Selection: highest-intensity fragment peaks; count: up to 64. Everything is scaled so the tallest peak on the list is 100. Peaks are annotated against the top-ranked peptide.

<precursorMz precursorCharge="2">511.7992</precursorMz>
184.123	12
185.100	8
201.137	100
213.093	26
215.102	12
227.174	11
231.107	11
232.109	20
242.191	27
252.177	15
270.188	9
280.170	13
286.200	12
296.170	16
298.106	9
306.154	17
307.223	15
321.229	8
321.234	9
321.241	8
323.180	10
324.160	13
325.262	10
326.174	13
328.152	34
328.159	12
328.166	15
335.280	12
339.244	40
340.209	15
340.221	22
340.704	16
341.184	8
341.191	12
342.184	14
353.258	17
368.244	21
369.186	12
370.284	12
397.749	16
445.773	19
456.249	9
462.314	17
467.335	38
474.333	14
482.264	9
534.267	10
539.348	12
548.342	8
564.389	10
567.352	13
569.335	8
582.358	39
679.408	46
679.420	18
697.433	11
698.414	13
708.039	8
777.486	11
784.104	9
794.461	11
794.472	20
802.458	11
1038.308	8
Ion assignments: y5 at 569.335 | y6 +K at 697.433 | y7 +P at 794.472 | y7++ at 397.749 | b3 +DLP at 326.174 | b6 +KPK at 679.408 | b6++ at 340.209 | b7 +D at 794.461 | y6-NH3++ at 340.704 | y8-NH3++ at 445.773
Call: DLPKPKDLP (95%)
Mods: none
Share of listed intensity explained: 17%
Backbone bonds with an ion: 5 of 8
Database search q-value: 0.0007

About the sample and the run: Cleaved with Asp-N. Measurements were performed with timsTOF fleX MALDI-2 as the instrument.